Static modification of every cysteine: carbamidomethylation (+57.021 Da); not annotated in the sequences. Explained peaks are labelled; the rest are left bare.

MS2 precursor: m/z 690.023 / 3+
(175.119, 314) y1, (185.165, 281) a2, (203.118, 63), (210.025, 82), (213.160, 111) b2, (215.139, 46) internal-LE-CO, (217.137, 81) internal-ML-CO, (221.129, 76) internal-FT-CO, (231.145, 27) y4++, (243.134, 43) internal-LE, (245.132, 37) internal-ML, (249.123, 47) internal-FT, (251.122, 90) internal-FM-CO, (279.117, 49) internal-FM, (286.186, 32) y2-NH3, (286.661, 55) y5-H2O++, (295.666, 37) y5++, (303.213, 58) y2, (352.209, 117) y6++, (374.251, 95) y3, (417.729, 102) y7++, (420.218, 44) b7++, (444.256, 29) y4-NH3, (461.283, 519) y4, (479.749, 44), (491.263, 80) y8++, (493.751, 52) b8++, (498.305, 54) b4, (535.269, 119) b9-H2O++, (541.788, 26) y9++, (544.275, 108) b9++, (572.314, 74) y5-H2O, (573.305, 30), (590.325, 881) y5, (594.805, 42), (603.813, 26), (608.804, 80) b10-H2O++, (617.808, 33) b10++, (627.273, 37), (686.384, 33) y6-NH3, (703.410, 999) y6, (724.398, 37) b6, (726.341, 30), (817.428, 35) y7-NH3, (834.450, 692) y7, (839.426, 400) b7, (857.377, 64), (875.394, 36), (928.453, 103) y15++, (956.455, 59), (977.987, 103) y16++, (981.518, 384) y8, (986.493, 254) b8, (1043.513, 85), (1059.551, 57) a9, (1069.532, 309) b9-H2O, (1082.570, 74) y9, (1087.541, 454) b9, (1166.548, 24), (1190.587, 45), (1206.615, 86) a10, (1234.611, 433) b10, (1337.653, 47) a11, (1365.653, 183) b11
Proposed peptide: IVERPEDFTFMLESAKR (confidence 99%)
Modifications: none; Molecular formula: C92H146N24O28S; Calculated mass: 2067.0459 Da; Bonds covered: 14 of 16; From protein: Methylcrotonoyl-coa carboxylase biotinylated subunitprotein-like protein (LtaPh_3136200, A0A640KPA4); Protein positions: 226-242; Species: Leishmania tarentolae; Order taken from the database: E3-R4, P5-E6

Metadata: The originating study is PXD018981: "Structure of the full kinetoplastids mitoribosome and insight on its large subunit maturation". The study covers Leishmania tarentolae and Trypanosoma cruzi cruzi. Proteins precipitated in cold ammonium acetate/methanol, digested with trypsin, analysed by nanoLC-MS/MS on a Q Exactive Plus with EASY-nanoLC 1000, label-free. Cleavage enzyme: trypsin. MS/MS fragmentation: HCD.